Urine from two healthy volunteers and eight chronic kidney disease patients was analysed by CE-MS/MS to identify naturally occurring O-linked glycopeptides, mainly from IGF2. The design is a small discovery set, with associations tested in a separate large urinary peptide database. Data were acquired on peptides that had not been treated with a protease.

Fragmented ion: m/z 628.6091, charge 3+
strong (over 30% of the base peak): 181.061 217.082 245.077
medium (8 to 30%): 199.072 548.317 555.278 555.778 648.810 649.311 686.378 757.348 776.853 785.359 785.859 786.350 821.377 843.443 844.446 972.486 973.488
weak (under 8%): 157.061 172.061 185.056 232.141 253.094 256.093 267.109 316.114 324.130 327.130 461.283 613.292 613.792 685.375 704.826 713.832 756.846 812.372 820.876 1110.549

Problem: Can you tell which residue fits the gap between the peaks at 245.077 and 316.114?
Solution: The observed gap, 71.037, agrees with the residue mass of alanine (A), 71.037.

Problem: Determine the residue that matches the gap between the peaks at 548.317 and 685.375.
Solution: For a gap of 137.058, the match is histidine (H), with residue mass 137.059.

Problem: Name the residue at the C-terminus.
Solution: G = glycine.

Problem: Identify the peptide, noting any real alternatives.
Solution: DEAGSEADHEGTHSTKRG - 99%

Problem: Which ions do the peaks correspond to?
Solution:
217.082 → a2
232.141 → y2
245.077 → b2
253.094 → internal DH
267.109 → internal HE
316.114 → b3
324.130 → internal ADH
461.283 → y4
548.317 → y5
555.278 → y10^2
685.375 → y6
843.443 → y8
972.486 → y9